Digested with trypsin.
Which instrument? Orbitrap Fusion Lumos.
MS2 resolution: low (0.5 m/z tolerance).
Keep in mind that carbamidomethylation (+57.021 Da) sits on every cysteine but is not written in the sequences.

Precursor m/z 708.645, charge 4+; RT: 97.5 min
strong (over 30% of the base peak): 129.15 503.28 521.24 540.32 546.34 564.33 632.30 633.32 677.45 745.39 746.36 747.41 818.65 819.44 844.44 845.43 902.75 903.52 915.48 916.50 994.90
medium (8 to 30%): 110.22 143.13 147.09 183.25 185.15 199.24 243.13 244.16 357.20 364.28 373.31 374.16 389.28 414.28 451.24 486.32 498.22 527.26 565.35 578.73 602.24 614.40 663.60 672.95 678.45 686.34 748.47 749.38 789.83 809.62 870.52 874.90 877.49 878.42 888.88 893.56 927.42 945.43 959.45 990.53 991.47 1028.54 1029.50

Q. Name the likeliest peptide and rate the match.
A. LLHSLIAELKPEM(+15.99)SGPALAVIENLEK
Confidence: 0.99

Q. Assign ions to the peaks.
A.
| m/z | ion |
|---|---|
| 129.15 | y1-H2O+ |
| 147.09 | y1+ |
| 199.24 | a2+ |
| 364.28 | b3+ |
| 373.31 | y6++ |
| 389.28 | y3+ |
| 451.24 | b4+ |
| 498.22 | b13+++ |
| 503.28 | y4+ |
| 527.26 | b14+++ |
| 546.34 | b5-H2O+ or b15+++ |
| 564.33 | b5+ |
| 602.24 | b17+++ |
| 632.30 | y5+ |
| 672.95 | b12++ |
| 677.45 | b6+ |
| 678.45 | b6+ isotope |
| 745.39 | y6+ |
| 789.83 | b14++ |
| 818.65 | b15++ |
| 844.44 | y7+ |
| 845.43 | y7+ isotope |
| 877.49 | b8+ |
| 878.42 | b8+ isotope |
| 893.56 | b17-H2O++ |
| 902.75 | b17++ |
| 915.48 | y8+ |
| 916.50 | y8+ isotope |
| 990.53 | b9+ |
| 994.90 | b19++ |
| 1028.54 | y9+ |

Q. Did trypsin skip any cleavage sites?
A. Missed sites: 0.

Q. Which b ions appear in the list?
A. b3, b4, b5, b6, b8, b9, b12, b13, b14, b15, b17 and b19.